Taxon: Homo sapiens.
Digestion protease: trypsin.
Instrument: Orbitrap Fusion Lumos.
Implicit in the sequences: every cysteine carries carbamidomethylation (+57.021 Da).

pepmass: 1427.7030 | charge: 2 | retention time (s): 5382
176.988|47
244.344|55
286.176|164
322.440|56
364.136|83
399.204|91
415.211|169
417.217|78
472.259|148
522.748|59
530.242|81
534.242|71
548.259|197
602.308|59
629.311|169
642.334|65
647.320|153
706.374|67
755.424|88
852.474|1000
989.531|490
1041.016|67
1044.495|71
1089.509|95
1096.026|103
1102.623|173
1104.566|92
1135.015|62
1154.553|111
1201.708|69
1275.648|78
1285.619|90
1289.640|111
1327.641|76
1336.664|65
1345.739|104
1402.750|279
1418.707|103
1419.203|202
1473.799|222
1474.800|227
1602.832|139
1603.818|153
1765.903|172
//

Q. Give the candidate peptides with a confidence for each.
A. LATMMVQGQEYEAGGSVIHPLNLHMK
Confidence: 99%

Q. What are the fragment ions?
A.
y3	415.211
y5	642.334
y6	755.424
y7	852.474
y8	989.531
y9	1102.623
y10	1201.708
y12	1345.739
y13	1402.750
y14	1473.799
y15	1602.832
y16	1765.903
y20^2+	1104.566
b3	286.176
b4	417.217
b5	548.259
b6	647.320
b10	1089.509
y20-17^2+	1096.026
b4-18	399.204
b5-18	530.242
b6-18	629.311
precursor-18^2+	1418.707
precursor-17^2+	1419.203
int(TMM)	364.136
int(PLNLHM)	706.374
y14 13C	1474.800

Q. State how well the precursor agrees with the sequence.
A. Taking 1427.7061 as the calculated m/z, the error equals -2.1 ppm.

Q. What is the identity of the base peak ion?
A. m/z 852.474 corresponds to y7, i.e. the last 7 residues (PLNLHMK), charge 1+.

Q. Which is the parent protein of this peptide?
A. Prenylcysteine oxidase 1 (PCYOX1, Q9UHG3), residues 75 to 100.

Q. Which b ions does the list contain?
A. b3, b4, b5, b6 and b10.